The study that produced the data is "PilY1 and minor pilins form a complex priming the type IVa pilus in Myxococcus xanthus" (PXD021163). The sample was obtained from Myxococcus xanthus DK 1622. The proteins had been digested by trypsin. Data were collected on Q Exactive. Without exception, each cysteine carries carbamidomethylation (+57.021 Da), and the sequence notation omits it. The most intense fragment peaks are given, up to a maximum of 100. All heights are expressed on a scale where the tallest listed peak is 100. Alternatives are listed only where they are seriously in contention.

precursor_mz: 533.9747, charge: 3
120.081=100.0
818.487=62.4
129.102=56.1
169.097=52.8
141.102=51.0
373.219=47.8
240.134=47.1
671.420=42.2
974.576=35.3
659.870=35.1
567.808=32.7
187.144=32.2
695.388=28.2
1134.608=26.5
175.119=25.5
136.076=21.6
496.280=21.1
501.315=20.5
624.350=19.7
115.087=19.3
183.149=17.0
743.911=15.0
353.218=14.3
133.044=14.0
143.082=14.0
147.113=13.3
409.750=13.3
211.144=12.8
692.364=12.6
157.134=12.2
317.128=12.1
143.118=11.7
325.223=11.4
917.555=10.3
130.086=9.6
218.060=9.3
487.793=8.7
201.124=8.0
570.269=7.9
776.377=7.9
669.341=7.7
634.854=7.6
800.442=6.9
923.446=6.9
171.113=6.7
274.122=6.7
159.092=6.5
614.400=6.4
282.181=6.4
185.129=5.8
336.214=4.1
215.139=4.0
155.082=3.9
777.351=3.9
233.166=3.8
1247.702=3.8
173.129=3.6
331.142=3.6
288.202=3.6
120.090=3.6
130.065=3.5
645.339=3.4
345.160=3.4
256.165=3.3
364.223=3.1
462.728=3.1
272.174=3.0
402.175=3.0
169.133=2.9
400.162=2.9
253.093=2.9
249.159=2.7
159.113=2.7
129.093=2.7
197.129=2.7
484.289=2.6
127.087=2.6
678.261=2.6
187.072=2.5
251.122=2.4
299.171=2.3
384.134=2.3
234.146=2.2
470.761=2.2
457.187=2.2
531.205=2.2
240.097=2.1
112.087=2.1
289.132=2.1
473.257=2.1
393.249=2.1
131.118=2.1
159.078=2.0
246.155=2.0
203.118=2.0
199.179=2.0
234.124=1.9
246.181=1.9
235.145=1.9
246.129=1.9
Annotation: 175.119 [y1 +R] | 373.219 [y3 +PT] | 501.315 [y4 +K] | 614.400 [y5 +L] | 671.420 [y6 +G] | 336.214 [y6²⁺] | 818.487 [y7 +F] | 409.750 [y7²⁺] | 917.555 [y8 +V] | 974.576 [y9 +G] | 487.793 [y9²⁺] | 1134.608 [y10 +C] | 567.808 [y10²⁺] | 1247.702 [y11 +L] | 624.350 [y11²⁺] | 659.870 [y12²⁺ +A] | 695.388 [y13²⁺ +A] | 743.911 [y14²⁺ +P] | 496.280 [y14³⁺] | 211.144 [b2 +IP] | 282.181 [b3 +A] | 353.218 [b4 +A] | 484.289 [y4-NH3] | 183.149 [a2] | 325.223 [a4] | 115.087 [AA-CO internal] | 141.102 [PA-CO internal] | 143.082 [AA internal] | 143.118 [GL-CO internal] | 157.134 [AL-CO internal] | 169.097 [PA internal] | 171.113 [GL internal] | 185.129 [AL internal] | 218.060 [CG internal] | 240.134 [PAA internal] | 246.129 [LC-CO internal] | 256.165 [AAL internal] | 274.122 [LC internal] | 317.128 [CGV internal] | 331.142 [LCG internal] | 345.160 [ALC internal] | 570.269 [PAALCG internal] | 112.087 [imm(R-NH3)] | 120.081 [imm(F)] | 133.044 [imm(C(cam))]
Matches:
- IPAALCGVFGLKPTR - 99%
Formula: C73H122N20O18S
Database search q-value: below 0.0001
Protein match: Amidase family protein (MXAN_2852, Q1D8G0)
Organism: Myxococcus xanthus
Order not fixed by the main ion series: P13-T14